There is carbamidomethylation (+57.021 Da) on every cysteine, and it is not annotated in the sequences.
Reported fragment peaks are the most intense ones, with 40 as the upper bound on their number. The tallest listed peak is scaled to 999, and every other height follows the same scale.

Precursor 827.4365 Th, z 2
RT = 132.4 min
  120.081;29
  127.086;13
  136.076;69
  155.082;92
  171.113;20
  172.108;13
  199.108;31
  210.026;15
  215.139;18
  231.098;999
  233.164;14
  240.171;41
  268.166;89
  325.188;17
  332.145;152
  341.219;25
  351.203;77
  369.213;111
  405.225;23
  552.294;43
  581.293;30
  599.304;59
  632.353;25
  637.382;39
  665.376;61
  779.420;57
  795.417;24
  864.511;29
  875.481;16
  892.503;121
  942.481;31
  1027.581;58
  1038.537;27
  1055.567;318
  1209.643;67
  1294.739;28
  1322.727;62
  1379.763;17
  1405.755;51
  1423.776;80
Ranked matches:
1) FIGPHINLYPGLTPD (99%)
Mods: none | Monoisotopic mass: 1652.8562 Da | Mass error: +1.3 ppm | Explained intensity: 90% | Backbone bonds with an ion: 8 of 14 | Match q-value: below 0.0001 | Organism: Leishmania tarentolae | Measured neutral mass: 1652.858 Da
Ions assigned: 120.08 -> immonium F | 127.09 -> int GP-CO | 136.08 -> immonium Y | 155.08 -> int GP | 171.11 -> int IG | 199.11 -> int TP | 215.14 -> int LT | 231.10 -> y2 | 233.16 -> a2 | 268.17 -> int IGP | 332.15 -> y3 | 341.22 -> int INL | 369.21 -> int PGLT | 405.23 -> int IGPH | 552.29 -> b5 | 581.29 -> y6-H2O | 599.30 -> y6 | 637.38 -> a6 | 665.38 -> b6 | 779.42 -> b7 | 864.51 -> a8 | 875.48 -> b8-NH3 | 892.50 -> b8 | 1038.54 -> b9-NH3 | 1055.57 -> b9 | 1209.64 -> b11 | 1294.74 -> a12 | 1322.73 -> b12 | 1405.76 -> b13-H2O | 1423.78 -> b13

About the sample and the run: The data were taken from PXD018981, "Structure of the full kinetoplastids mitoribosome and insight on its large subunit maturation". Organisms in this study: Leishmania tarentolae and Trypanosoma cruzi cruzi. Proteins were proteolysed with trypsin. Acquisition was done on Q Exactive.